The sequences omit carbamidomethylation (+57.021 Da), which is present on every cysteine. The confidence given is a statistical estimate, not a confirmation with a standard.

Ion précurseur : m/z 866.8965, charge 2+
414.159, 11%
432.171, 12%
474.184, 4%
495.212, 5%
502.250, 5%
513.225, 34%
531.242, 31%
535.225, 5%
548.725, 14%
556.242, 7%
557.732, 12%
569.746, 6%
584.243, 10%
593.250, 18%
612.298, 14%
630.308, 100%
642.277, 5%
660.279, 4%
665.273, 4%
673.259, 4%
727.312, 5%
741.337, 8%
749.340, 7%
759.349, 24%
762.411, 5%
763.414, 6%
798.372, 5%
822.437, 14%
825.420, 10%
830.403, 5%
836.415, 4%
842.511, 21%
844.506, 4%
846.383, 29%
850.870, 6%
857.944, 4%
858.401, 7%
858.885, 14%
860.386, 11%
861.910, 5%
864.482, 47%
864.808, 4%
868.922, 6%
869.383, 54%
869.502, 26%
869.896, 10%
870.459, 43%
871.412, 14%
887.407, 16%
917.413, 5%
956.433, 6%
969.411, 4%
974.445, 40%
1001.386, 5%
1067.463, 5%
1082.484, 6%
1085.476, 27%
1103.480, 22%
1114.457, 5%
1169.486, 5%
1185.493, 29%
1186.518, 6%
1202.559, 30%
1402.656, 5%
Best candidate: DSQTVVEGASEPPSDSK (99%)
Theoretical neutral mass: 1731.7799 Da; Matched intensity: 45%; Bond coverage: 9 of 16; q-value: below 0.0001
Peak annotations:
846.383	y8
917.413	y9 +A
1202.559	y12 +VEG
1402.656	y14 +TV
432.171	b4
531.242	b5 +V
630.308	b6 +V
759.349	b7 +E
887.407	b9 +GA
974.445	b10 +S
1103.480	b11 +E
414.159	b4-H2O
513.225	b5-H2O
612.298	b6-H2O
741.337	b7-H2O
956.433	b10-H2O
1085.476	b11-H2O

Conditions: The specimen is from Arabidopsis thaliana. Recorded for this sample: extract: IgG bead affinity purification, in-gel tryptic digest. Enzymatic digestion was performed using trypsin. The instrument used was maXis.